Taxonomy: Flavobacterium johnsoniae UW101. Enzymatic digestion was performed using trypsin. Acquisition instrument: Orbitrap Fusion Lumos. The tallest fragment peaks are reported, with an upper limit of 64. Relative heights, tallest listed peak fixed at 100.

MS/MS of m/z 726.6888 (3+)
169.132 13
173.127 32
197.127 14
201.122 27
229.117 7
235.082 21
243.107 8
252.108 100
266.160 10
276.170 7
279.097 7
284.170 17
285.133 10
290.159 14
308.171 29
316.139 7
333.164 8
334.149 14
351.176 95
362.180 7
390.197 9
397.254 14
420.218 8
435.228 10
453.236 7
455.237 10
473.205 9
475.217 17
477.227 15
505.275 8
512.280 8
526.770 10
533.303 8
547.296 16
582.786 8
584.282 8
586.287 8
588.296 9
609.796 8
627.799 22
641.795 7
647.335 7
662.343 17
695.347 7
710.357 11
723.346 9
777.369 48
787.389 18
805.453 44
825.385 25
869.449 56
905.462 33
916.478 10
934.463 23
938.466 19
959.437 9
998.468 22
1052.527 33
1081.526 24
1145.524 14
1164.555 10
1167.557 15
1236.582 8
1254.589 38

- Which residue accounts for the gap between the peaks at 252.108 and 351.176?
  The observed gap, 99.068, agrees with the residue mass of valine (V), 99.068.

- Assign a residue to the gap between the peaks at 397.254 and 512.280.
  The spacing comes out at 115.026. That corresponds to aspartate (D), residue mass 115.027.

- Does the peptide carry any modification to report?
  Yes. Present: oxidation on M14.

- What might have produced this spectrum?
  - NHVPVYDLNQEPLM[Oxidation]DIHK - almost certain

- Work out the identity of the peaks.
  - 284.170: y(2)
- 397.254: y(3)
- 512.280: y(4)
- 869.449: y(7)
- 435.228: y(7)++
- 252.108: b(2)
- 351.176: b(3)
- 547.296: b(5)
- 710.357: b(6)
- 825.385: b(7)
- 938.466: b(8)
- 266.160: y(2)-H2O
- 805.453: y(7)-CH4SO
- 235.082: b(2)-NH3
- 333.164: b(3)-H2O
- 334.149: b(3)-NH3
- 169.132: int VP-CO
- 197.127: int VP
- 201.122: int DL-CO
- 229.117: int DL
- 243.107: int NQ
- 279.097: int YD
- 473.205: int PLM[Oxidation]D
- 475.217: int PVYD
- 586.287: int PLM[Oxidation]DI
- 588.296: int PVYDL
- 723.346: int PLM[Oxidation]DIH

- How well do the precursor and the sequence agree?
  Against the calculated m/z of 726.6931, the error is -5.9 ppm.

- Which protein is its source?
  Multifunctional fusion protein (fabZ, A5FFU1), residues 310 to 327.

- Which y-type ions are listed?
  y2, y3, y4 and y7.